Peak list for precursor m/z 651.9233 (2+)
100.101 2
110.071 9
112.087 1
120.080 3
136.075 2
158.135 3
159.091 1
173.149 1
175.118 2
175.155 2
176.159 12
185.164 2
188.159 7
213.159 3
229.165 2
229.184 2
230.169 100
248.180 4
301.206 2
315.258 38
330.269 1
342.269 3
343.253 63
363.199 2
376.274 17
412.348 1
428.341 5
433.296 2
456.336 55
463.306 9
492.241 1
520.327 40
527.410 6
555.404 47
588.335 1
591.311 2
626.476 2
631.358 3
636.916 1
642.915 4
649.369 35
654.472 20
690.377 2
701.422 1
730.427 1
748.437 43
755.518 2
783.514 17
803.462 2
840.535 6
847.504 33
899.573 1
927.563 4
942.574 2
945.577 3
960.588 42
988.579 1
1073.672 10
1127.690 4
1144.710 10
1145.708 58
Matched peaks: 376.274 is y1; 463.306 is y2; 520.327 is y3; 649.369 is y4; 748.437 is y5; 847.504 is y6; 960.588 is y7; 343.253 is b1; 456.336 is b2; 555.404 is b3; 654.472 is b4; 783.514 is b5; 840.535 is b6; 927.563 is b7; 631.358 is y4-18; 730.427 is y5-18; 942.574 is y7-18; 315.258 is a1; 428.341 is a2; 527.410 is a3; 626.476 is a4; 755.518 is a5; 899.573 is a7; 642.915 is parent-18^2+; 185.164 is int. LV-28; 213.159 is int. LV; 230.169 is tag ion
Match: [+229.1629]-ILVVEGSK[+229.1629], 0.99
Theoretical neutral mass: 1301.8324 Da; Precursor mass error: -0.3 ppm; Explained intensity: 79%; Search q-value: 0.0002; Source protein: CAAX prenyl protease (NEMVEDRAFT_v1g136688, A7SXF6); Position in protein: 237-244; Protein's organism: Nematostella vectensis

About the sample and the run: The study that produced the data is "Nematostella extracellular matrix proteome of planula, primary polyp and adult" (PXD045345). Taxon: Nematostella vectensis. Recorded for this sample: material: decellularized mesoglea (extracellular matrix). Protease: trypsin. Instrument | Q Exactive.